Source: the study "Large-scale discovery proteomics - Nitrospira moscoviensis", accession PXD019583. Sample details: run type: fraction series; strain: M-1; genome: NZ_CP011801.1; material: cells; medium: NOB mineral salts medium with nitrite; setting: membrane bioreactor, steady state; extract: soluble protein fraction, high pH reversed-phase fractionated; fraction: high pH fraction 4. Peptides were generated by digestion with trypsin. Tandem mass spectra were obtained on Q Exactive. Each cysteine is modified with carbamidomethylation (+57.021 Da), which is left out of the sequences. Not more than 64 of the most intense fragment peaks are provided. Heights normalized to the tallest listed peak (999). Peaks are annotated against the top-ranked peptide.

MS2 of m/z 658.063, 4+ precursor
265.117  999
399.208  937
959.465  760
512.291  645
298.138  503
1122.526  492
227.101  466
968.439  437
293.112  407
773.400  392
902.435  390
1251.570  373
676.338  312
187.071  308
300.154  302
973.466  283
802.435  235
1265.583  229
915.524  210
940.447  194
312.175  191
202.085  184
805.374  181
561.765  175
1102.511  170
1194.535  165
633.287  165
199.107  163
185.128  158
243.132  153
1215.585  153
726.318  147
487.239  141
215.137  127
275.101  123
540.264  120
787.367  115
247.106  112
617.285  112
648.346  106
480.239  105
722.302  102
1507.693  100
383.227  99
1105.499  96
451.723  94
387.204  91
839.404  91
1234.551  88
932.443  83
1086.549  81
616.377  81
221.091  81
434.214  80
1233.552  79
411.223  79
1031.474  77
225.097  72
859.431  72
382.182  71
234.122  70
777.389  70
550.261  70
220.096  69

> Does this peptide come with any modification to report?
No, there is none to report.

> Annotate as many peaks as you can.
y(2) +HR = 312.18, y(3) +S = 399.21, y(4) +I = 512.29, y(6) +NF = 773.40, y(6) 2+ = 387.20, y(7) +E = 902.44, y(7) 2+ = 451.72, y(8) +G = 959.47, y(8) 2+ = 480.24, y(9) +Y = 1122.53, y(9) 2+ = 561.77, y(10) +E = 1251.57, b(2) +YE = 293.11, b(5) +NYR = 726.32, b(6) +I = 839.40, b(7) +E = 968.44, b(9) +PE = 1194.54, b(10) +A = 1265.58, b(10) 2+ = 633.29, b(12) +IE = 1507.69, y(3)-NH3 = 382.18, y(9)-NH3 = 1105.50, y(10)-H2O = 1233.55, y(10)-NH3 = 1234.55, y(10)-H2O 2+ = 617.29, b(2)-H2O = 275.10, a(2) = 265.12, a(7) = 940.45, AI internal = 185.13, GE internal = 187.07, EP-CO internal = 199.11, IE-CO internal = 215.14, YG internal = 221.09, SH internal = 225.10, EP internal = 227.10, IE internal = 243.13, PEA internal = 298.14, PEAI internal = 411.22, NYR internal = 434.21, PEAIE internal = 540.26

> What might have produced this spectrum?
YENYRIEPEAIEYGENFISHR, very strong, 99%

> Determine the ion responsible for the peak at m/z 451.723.
m/z 451.723, ion y(7) 2+, the last 7 residues (ENFISHR), charge 2+.

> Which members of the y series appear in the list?
y2, y3, y4, y6, y7, y8, y9 and y10.